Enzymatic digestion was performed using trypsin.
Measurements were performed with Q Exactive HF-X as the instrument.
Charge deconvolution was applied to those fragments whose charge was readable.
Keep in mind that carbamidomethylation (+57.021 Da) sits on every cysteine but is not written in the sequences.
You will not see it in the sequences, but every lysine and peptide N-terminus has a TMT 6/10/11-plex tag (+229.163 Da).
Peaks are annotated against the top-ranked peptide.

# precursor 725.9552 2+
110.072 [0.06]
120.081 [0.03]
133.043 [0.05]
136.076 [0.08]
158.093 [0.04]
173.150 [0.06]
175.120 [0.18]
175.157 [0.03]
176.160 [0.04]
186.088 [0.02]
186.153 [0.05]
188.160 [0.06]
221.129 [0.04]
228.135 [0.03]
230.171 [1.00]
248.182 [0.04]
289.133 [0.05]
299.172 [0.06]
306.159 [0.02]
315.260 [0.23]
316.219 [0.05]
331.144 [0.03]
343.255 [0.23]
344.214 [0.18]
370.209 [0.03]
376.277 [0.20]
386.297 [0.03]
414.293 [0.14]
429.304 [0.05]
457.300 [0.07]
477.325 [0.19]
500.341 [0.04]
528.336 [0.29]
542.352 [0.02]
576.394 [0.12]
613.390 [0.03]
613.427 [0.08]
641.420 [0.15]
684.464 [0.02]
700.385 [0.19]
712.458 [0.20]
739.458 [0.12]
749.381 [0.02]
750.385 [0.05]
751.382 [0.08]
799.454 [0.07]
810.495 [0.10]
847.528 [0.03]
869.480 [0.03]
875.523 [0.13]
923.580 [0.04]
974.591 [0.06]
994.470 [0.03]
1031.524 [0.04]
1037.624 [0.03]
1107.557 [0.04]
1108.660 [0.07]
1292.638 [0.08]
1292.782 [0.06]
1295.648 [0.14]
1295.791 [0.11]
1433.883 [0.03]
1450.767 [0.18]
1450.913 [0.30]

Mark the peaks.
376.277 → y1
477.325 → y2
576.394 → y3
739.458 → y4
810.495 → y5
923.580 → y6
1037.624 → y7
1108.660 → y8
343.255 → b1
414.293 → b2
528.336 → b3
641.420 → b4
712.458 → b5
875.523 → b6
974.591 → b7
315.260 → a1
386.297 → a2
500.341 → a3
613.427 → a4
684.464 → a5
847.528 → a6
1450.913 → parent
299.172 → int(ANL)
370.209 → int(ANLA)
136.076 → immonium Y
230.171 → intact tag

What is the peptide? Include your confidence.
IANLAYVTK
Posterior probability: 99%

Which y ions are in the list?
y1, y2, y3, y4, y5, y6, y7 and y8.